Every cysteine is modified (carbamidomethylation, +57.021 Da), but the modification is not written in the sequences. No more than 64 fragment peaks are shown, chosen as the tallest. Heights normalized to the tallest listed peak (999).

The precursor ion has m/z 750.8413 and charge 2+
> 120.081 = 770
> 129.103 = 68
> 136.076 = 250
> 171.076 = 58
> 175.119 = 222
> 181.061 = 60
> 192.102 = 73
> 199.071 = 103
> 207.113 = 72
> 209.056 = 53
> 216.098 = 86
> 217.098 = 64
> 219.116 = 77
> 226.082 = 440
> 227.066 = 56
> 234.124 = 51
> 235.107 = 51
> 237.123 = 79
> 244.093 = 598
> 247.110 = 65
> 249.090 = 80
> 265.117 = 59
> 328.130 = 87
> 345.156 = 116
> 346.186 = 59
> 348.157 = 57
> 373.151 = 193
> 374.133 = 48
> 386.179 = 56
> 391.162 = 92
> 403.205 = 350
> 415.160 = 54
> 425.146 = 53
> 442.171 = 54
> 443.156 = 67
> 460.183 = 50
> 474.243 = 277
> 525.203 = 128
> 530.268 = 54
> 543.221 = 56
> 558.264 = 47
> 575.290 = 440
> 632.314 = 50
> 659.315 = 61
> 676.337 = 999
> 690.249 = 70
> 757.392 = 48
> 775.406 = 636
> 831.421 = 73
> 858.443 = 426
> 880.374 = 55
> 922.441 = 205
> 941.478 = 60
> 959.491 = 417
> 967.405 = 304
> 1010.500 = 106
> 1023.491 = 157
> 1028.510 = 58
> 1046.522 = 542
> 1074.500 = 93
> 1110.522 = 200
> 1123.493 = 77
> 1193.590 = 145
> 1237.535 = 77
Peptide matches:
  ENFSTM(ox)VTTAGGNR | firm, 99%
Monoisotopic mass: 1499.6675 Da
Explained intensity: 76%
Bond coverage: 11 of 13
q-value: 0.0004
Assignments:
> 120.081 = 770 imm(F)
> 129.103 = 68 ?
> 136.076 = 250 ?
> 171.076 = 58 ?
> 175.119 = 222 y1
> 181.061 = 60 ?
> 192.102 = 73 ?
> 199.071 = 103 ?
> 207.113 = 72 internal-FS-CO
> 209.056 = 53 ?
> 216.098 = 86 a2
> 217.098 = 64 internal-FS-H2O
> 219.116 = 77 internal-M(ox)V-CO
> 226.082 = 440 b2-H2O
> 227.066 = 56 b2-NH3
> 234.124 = 51 ?
> 235.107 = 51 internal-FS
> 237.123 = 79 ?
> 244.093 = 598 b2
> 247.110 = 65 internal-M(ox)V
> 249.090 = 80 internal-TM(ox)
> 265.117 = 59 ?
> 328.130 = 87 ?
> 345.156 = 116 ?
> 346.186 = 59 y3
> 348.157 = 57 internal-TM(ox)V
> 373.151 = 193 b3-H2O
> 374.133 = 48 b3-NH3
> 386.179 = 56 y4-NH3
> 391.162 = 92 b3
> 403.205 = 350 y4
> 415.160 = 54 ?
> 425.146 = 53 ?
> 442.171 = 54 ?
> 443.156 = 67 ?
> 460.183 = 50 b4-H2O
> 474.243 = 277 y5
> 525.203 = 128 ?
> 530.268 = 54 ?
> 543.221 = 56 ?
> 558.264 = 47 y6-NH3
> 575.290 = 440 y6
> 632.314 = 50 ?
> 659.315 = 61 y7-NH3
> 676.337 = 999 y7
> 690.249 = 70 ?
> 757.392 = 48 y8-H2O
> 775.406 = 636 y8
> 831.421 = 73 ?
> 858.443 = 426 y9-CH4SO
> 880.374 = 55 ?
> 922.441 = 205 y9
> 941.478 = 60 ?
> 959.491 = 417 y10-CH4SO
> 967.405 = 304 ?
> 1010.500 = 106 ?
> 1023.491 = 157 y10
> 1028.510 = 58 ?
> 1046.522 = 542 y11-CH4SO
> 1074.500 = 93 ?
> 1110.522 = 200 y11
> 1123.493 = 77 ?
> 1193.590 = 145 y12-CH4SO
> 1237.535 = 77 ?

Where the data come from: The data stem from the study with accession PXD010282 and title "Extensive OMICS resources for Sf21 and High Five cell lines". Species listed for the study: Spodoptera frugiperda and Trichoplusia ni. Recorded for this sample: strain: Sf21; material: cells; extract: tryptic peptides, high pH reversed-phase prefractionated; method: MaxQuant Andromeda peak list, HCD FTMS. Cleavage enzyme: trypsin. Multiply charged fragments may be listed at their singly charged m/z, since the data were charge-deconvoluted.